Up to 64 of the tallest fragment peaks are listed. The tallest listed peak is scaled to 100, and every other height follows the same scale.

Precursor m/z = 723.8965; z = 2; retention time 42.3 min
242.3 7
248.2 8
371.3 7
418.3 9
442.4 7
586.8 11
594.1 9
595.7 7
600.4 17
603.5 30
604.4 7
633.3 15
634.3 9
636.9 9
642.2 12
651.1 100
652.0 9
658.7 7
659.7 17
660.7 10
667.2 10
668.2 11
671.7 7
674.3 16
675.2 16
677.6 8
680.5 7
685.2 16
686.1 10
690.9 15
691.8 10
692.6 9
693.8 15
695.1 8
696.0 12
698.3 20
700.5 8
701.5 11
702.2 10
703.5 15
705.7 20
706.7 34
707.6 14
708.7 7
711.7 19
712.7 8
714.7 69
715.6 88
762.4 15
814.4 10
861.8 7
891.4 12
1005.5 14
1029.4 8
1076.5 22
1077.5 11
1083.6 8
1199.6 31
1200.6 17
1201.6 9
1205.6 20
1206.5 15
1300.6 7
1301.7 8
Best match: LKEANEESKAVTK
Conf.: 99%
Modified residues: none
Formula: C61H107N17O23
Calculated monoisotopic mass: 1445.7726 Da
Error: +4.1 ppm
Matched intensity: 48%
Bond coverage: 9 of 12
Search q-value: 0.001
Protein: t-SNARE coiled-coil homology domain-containing protein (KIW84_057370, A0A9D4X5R2)
Taxon: Pisum sativum
Observed mass: 1445.778 Da
What each peak is: 248.2 y2 | 418.3 y4 | 633.3 y6 | 762.4 y7 | 891.4 y8 | 1005.5 y9 | 1076.5 y10 | 1205.6 y11 | 603.5 y11 2+ | 242.3 b2 | 371.3 b3 | 685.2 b6 | 814.4 b7 | 1029.4 b9 | 1199.6 b11 | 600.4 b11 2+ | 1300.6 b12 | 651.1 b12 2+ | 668.2 b6-NH3 | 667.2 b6-H2O or y12 2+ | 714.7 p-H2O 2+ | 1077.5 y10 13C | 1200.6 b11 13C | 1206.5 y11 13C

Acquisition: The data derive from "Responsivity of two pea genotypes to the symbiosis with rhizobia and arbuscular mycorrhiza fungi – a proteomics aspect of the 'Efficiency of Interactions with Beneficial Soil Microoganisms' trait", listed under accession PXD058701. Organism(s): Lathyrus oleraceus. The sample: strain: k-8274 (cv. Vendevil, highly responsive); material: root; treatment: Rhizobium leguminosarum bv. viciae RCAM 1026 + arbuscular mycorrhizal fungi; time: 4 weeks growth; medium: non-sterile soil. Enzyme used for proteolysis: trypsin. Data were collected with CID fragmentation on LTQ Orbitrap. Expect fragment mass errors of up to 0.5 m/z.